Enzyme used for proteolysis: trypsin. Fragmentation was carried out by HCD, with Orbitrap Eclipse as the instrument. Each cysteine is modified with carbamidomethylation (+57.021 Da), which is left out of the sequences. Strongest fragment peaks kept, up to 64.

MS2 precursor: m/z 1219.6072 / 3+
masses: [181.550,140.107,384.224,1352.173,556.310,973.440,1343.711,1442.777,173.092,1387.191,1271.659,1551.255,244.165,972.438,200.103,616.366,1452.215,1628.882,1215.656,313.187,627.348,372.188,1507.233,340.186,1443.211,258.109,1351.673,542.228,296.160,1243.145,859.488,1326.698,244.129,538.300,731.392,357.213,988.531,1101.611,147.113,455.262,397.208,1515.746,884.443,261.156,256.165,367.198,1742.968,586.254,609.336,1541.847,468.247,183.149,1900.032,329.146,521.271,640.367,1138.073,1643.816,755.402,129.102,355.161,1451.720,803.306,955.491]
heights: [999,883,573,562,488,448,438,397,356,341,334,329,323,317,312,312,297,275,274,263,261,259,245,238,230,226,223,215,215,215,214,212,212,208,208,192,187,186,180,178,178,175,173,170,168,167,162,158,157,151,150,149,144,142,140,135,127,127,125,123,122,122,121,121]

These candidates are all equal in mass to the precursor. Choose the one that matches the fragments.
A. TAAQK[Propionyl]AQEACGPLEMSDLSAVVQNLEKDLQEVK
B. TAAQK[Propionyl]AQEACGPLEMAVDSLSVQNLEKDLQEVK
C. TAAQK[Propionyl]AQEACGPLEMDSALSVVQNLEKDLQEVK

C, peptide TAAQK[Propionyl]AQEACGPLEMDSALSVVQNLEKDLQEVK. Matched fragment ions of the b and y series: 26 for A, 25 for B and 28 for C.

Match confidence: strong
Peak labels:
y1-H2O 129.102
y1 147.113
b2 173.092
internal AQ 200.103
b3 244.129
internal K[Propionyl]A 256.165
internal QE 258.109
internal QK[Propionyl] 313.187
internal AQE 329.146
internal PLE 340.186
b4-NH3 355.161
y3-H2O 357.213
b4 372.188
internal AQK[Propionyl] 384.224
internal GPLE 397.208
internal AAQK[Propionyl] 455.262
b5-H2O 538.300
b5 556.310
internal PLEMD 586.254
b6-H2O 609.336
y5 616.366
b6 627.348
y6 731.392
b7 755.402
y7 859.488
b8 884.443
b9 955.491
y8 988.531
y9 1101.611
y20 2+ 1138.073
y10 1215.656
y22 2+ 1243.145
y23 2+ 1271.659
y11-NH3 1326.698
y11 1343.711
y24 2+ 1351.673
y24 2+ iso1 1352.173
y25 2+ 1387.191
y12 1442.777
y26-NH3 2+ 1443.211
y26 2+ 1451.720
y26 2+ iso1 1452.215
y27-NH3 2+ 1507.233
y27 2+ 1515.746
y13 1541.847
y28 2+ 1551.255
y14 1628.882
y17 1900.032